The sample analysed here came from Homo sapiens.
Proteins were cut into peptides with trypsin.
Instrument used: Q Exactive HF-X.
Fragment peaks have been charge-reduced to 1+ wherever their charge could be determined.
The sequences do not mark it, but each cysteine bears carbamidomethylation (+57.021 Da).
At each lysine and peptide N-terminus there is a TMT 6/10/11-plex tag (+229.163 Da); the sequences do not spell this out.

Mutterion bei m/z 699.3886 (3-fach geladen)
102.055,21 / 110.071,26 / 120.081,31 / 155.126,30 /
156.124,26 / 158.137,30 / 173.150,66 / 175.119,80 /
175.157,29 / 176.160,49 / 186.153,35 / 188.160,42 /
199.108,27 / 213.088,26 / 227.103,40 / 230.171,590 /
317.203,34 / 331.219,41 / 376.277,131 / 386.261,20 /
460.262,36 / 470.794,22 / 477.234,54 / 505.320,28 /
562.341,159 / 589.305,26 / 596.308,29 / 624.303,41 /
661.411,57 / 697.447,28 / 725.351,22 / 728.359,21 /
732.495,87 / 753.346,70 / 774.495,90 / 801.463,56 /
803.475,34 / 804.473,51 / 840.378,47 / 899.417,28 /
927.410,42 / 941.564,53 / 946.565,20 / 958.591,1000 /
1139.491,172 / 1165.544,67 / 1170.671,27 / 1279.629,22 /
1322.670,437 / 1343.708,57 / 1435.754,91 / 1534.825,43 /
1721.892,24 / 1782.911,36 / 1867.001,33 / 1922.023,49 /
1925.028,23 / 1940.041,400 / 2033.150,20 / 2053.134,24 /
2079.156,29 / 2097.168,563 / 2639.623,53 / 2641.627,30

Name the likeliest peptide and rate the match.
{"TEEKTCDLVGEK": "very strong"}

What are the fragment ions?
mz,ion
102.055,Imm-E
230.171,whole tag
331.219,b1
376.277,y1
460.262,b2
505.320,y2
562.341,y3
589.305,b3
661.411,y4
774.495,y5
946.565,b4
1322.670,b7
1435.754,b8
1534.825,b9

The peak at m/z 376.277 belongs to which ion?
At m/z 376.277: y1, corresponding to the last residue (K), charge 1+.

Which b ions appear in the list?
b1, b2, b3, b4, b7, b8 and b9.

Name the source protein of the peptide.
Cation-dependent mannose-6-phosphate receptor (M6PR, P20645), residues 27 to 38.